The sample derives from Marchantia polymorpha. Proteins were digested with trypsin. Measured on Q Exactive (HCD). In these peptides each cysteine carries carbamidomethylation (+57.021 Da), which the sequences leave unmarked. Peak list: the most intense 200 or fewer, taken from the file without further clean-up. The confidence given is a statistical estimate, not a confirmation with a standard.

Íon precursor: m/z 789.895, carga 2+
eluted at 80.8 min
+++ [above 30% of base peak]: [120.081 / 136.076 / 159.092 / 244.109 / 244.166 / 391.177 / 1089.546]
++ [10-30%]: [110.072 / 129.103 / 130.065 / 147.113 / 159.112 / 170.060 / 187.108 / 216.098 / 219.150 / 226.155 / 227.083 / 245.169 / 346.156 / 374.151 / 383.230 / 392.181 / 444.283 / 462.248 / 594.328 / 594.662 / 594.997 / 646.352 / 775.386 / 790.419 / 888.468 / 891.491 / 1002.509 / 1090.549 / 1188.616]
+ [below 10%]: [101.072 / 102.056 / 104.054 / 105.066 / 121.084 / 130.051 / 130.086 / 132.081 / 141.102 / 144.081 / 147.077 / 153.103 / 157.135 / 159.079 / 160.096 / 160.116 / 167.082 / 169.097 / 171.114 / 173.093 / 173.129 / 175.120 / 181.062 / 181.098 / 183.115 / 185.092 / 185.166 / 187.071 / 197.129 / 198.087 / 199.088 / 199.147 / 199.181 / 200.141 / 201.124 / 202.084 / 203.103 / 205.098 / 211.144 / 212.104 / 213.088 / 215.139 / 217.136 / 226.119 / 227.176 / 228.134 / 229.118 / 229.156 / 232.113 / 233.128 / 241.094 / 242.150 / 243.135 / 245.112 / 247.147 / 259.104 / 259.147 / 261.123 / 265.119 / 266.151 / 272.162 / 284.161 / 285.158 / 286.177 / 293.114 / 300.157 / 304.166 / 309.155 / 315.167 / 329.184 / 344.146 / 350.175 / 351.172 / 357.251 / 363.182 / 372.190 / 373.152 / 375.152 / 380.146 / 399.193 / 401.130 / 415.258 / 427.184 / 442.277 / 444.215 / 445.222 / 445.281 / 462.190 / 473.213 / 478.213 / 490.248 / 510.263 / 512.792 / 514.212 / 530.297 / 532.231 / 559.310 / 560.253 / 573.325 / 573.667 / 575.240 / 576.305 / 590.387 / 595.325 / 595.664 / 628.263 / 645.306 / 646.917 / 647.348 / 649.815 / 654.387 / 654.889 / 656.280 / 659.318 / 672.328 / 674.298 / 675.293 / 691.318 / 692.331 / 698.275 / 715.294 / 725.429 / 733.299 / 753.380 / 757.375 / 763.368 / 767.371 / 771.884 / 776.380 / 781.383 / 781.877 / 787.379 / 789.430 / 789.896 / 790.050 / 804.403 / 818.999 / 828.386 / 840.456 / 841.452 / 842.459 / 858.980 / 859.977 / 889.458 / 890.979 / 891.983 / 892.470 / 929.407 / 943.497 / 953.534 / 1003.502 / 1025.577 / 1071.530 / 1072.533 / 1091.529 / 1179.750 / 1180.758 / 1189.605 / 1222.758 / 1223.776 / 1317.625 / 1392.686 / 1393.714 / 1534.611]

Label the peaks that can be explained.
244.166 [y(2)]; 244.109 [b(2)]; 391.177 [b(3)]; 120.081 [Imm-F]; 159.092 [Imm-W]; 1089.546 [y(10)]; 775.386 [y(7)]; 129.103 [y(1)-H2O]; 1090.549 [y(10) 13C]; 888.468 [y(8)]; 226.155 [y(2)-H2O]; 219.150 [int. FV-CO]; 159.112 [int. VS-CO]; 187.108 [int. VS]; 1188.616 [y(11)]; 462.248 [a(4)]; 147.113 [y(1)]; 1002.509 [y(9)]; 392.181 [b(3) 13C]; 245.169 [y(2) 13C]; 444.283 [y(4)]; 490.248 [b(4)]; 245.112 [b(2) 13C]; 201.124 [int. SI]; 674.298 [b(6)-NH3]; 121.084 [Imm-F 13C]; 202.084 [int. SN]; 228.134 [int. NI]; 787.379 [b(7)-NH3]; 363.182 [a(3)]; 130.086 [y(1)-NH3]; 304.166 [int. GFV]; 357.251 [y(3)]; 205.098 [int. GF]; 247.147 [int. FV]; 102.056 [Imm-E]; 215.139 [int. IE-CO]; 781.877 [parent-NH3++ 13C]; 315.167 [int. SNI]; 183.115 [int. SI-H2O]; 789.896 [parent++]; 200.141 [int. NI-CO]; 1071.530 [y(10)-H2O]; 559.310 [y(5)]; 804.403 [b(7)]; 691.318 [b(6)]; 160.096 [Imm-W 13C]; 1317.625 [b(12)-H2O]; 169.097 [int. VS-H2O]; 243.135 [int. IE]; 160.116 [int. VS-CO 13C]; 781.383 [parent-NH3++]; 757.375 [y(7)-H2O]; 211.144 [int. IP]; 173.129 [int. SI-CO]

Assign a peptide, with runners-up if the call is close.
WGFVSNIESDSIPK
Conf.: 99%

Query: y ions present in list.
y1, y2, y3, y4, y5, y7, y8, y9, y10 and y11.